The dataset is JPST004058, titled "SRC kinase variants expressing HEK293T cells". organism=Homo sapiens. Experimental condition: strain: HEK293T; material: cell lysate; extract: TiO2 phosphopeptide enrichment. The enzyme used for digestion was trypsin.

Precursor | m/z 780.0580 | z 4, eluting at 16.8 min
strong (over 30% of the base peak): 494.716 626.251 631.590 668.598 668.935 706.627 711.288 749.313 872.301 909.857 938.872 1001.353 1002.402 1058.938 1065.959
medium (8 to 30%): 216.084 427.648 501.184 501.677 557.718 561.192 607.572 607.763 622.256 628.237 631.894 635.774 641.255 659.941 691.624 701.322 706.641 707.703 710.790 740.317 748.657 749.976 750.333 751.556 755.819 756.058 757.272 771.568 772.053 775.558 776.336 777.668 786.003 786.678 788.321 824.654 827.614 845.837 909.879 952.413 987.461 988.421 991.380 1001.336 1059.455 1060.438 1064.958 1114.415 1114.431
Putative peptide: TEC[Carbamidomethyl]EGKREDEGEPGDEGQLEDEGS[Phospho]QEK
Est. probability: 0.90
Competing matches: none close
Modified residues: carbamidomethylation on C3 and phosphorylation on S24 | Mass error: -0.3 ppm | Backbone bonds with an ion: 7 of 26 | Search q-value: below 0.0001 | Precursor neutral mass: 3116.203 Da
Annotation:
427.648 y7-H2O²⁺
501.184 y8²⁺
557.718 y9²⁺
628.237 y5
641.255 y11-H2O²⁺
668.598 b18³⁺
668.935 b18³⁺ M+1
710.790 b12²⁺
749.313 b20³⁺
757.272 y6
775.558 parent-H2O⁴⁺
872.301 y7
909.857 b16²⁺
1001.353 y8
1002.402 b18²⁺
1058.938 b19²⁺
1114.431 y9